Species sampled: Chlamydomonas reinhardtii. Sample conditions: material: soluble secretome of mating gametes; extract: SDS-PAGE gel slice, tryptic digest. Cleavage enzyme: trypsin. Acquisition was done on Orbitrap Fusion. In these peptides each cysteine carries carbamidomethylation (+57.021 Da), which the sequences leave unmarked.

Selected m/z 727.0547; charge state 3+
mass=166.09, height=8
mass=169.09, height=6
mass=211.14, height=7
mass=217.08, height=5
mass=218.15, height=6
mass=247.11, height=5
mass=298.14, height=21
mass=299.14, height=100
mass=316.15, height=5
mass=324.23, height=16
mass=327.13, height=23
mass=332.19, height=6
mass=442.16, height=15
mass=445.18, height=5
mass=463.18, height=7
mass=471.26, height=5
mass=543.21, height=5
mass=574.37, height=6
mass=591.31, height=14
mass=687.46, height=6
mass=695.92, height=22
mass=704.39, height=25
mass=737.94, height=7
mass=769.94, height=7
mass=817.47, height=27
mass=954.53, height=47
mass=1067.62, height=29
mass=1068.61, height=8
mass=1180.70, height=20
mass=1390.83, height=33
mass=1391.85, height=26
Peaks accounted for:
299.14	a2
954.53	y9
1390.83	y13
1067.62	y10
817.47	y8
704.39	y7
327.13	b2
695.92	y13^2+
298.14	internal DTV-H2O
1180.70	y11
324.23	internal PLL
442.16	b3
591.31	y6
463.18	internal DTVM[Oxidation]
211.14	internal PL
218.15	y2
687.46	internal PLLLHI
332.19	y3
574.37	internal PLLLH
316.15	internal DTV
247.11	internal VM[Oxidation]
217.08	internal DT
471.26	internal M[Oxidation]PLL
543.21	b4
Sequence: YYDTVM[Oxidation]PLLLHILTSANAK
Assignment confidence: high, 99%
Not ruled out: none found
Mods: oxidation on M6
Formula: C100H159N23O29S
Monoisotopic mass: 2178.1395 Da
Bonds covered: 12 of 18
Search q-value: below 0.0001
Neutral mass: 2178.142 Da
Residues the ladder does not order: V5-M6, P7-L8, T14-A16, A18-K19